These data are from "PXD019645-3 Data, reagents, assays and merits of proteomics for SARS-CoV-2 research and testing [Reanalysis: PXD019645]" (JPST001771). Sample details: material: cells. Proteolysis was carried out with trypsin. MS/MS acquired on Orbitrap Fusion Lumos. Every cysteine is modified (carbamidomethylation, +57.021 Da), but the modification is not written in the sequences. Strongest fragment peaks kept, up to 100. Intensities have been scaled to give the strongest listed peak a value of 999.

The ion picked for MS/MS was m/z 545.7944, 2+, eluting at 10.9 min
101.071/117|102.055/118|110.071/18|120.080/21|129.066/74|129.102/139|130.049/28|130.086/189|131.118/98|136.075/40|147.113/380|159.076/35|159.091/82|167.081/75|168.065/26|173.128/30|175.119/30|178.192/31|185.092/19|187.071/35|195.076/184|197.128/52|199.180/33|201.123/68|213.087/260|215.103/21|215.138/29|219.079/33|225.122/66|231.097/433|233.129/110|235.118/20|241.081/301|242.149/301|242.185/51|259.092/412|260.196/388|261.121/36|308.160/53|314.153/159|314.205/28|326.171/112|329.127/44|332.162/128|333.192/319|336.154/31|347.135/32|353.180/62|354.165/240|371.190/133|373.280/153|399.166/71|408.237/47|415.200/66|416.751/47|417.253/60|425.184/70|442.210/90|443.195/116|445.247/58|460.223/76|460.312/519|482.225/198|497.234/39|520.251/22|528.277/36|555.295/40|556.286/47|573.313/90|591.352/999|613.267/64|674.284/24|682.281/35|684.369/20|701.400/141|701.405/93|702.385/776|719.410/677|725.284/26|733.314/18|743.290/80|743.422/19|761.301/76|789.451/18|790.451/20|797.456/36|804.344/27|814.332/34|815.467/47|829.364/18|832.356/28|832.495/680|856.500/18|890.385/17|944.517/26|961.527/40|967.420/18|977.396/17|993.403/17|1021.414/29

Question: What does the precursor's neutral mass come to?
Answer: 1089.574 Da, the result of (m/z minus 1.00728) times 2.

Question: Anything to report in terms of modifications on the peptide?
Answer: Negative.

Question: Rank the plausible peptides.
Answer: EELQMSLLK (prob. 99%)

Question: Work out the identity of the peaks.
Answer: 101.071 = Imm-Q; 102.055 = a1; 129.102 = y1-H2O; 130.086 = y1-NH3; 147.113 = y1; 173.128 = SL-CO internal; 201.123 = SL internal; 219.079 = MS internal; 231.097 = a2; 241.081 = b2-H2O; 242.149 = LQ internal; 242.185 = y2-H2O; 259.092 = b2; 260.196 = y2; 314.153 = MSL-H2O internal; 314.205 = SLL internal; 329.127 = QMS-H2O internal; 332.162 = MSL internal; 347.135 = QMS internal; 353.180 = ELQ-H2O internal; 354.165 = b3-H2O; 371.190 = ELQ internal; 373.280 = y3; 408.237 = y7-NH3 2+; 416.751 = y7 2+; 445.247 = MSLL internal; 460.223 = LQMS internal; 460.312 = y4; 482.225 = b4-H2O; 591.352 = y5; 613.267 = b5-H2O; 701.400 = y6-H2O; 702.385 = y6-NH3; 719.410 = y6; 815.467 = y7-NH3; 832.495 = y7; 944.517 = y8-NH3

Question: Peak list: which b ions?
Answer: b2.

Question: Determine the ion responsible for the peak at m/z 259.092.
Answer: Peak at m/z 259.092, assigned b2: the first 2 residues (EE), charge 1+.

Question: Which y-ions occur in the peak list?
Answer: y1, y2, y3, y4, y5, y6 and y7.

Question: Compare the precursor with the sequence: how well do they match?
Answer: The m/z should be 545.7943 in theory, so the error is +0.2 ppm.